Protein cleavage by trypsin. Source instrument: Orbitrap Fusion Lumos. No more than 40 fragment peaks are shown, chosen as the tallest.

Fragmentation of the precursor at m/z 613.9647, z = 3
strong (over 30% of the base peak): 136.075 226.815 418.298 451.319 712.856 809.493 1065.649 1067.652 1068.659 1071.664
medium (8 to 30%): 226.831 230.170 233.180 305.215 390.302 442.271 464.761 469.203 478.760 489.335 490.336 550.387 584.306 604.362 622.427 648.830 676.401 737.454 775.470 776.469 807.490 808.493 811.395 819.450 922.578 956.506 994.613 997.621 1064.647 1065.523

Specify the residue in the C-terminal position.
That is tyrosine (Y).

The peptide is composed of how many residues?
Its length is 12 residues.

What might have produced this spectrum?
(+304.21)-HMVFHPNEQYAY
Confidence: confident, 99%

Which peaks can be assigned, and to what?
136.08 is immonium Y; 305.22 is cleaved tag; 442.27 is b1; 478.76 is b5++; 584.31 is b7++; 648.83 is b8++; 712.86 is b9++; 819.45 is b4; 956.51 is b5

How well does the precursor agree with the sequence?
The m/z calculates to 613.9651, so the error is -0.7 ppm.